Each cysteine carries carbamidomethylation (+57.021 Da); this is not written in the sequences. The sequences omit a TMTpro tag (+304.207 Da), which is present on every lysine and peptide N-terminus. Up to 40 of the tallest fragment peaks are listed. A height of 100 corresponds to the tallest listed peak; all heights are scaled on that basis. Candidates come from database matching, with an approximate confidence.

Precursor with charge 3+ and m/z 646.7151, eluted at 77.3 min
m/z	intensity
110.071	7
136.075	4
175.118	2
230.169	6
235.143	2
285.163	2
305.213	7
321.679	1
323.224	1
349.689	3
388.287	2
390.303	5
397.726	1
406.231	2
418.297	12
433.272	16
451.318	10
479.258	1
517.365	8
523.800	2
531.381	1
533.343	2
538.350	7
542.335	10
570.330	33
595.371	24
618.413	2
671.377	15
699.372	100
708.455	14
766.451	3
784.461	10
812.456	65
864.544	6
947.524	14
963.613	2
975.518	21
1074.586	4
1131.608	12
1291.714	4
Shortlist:
1) QHELYVGVLGSK | 0.99
Modifications: only the fixed ones
Formula: C76[13C]14H146N18[15N]4O24
Monoisotopic mass: 1937.1231 Da
Error: +0.2 ppm
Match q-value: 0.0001
Species: Mus musculus
Neutral mass: 1937.123 Da
Order not shown by the fragments: none
Interpreted peaks:
110.071: immonium H
136.075: immonium Y
305.213: cleaved tag
397.726: b4-H2O++
433.272: b1
451.318: y1
479.258: b5-H2O++
538.350: y2
542.335: a2
570.330: b2
595.371: y3
671.377: a3
699.372: b3
708.455: y4
784.461: a4
812.456: b4
864.544: y6
947.524: a5
963.613: y7
975.518: b5
1074.586: b6
1131.608: b7

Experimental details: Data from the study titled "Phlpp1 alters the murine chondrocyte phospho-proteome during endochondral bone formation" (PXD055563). Organism of origin: Mus musculus. Sample conditions: material: chondrocytes; extract: total protein (unenriched); fraction: 11. Protein cleavage by trypsin. Analysis was carried out on Orbitrap Fusion Lumos.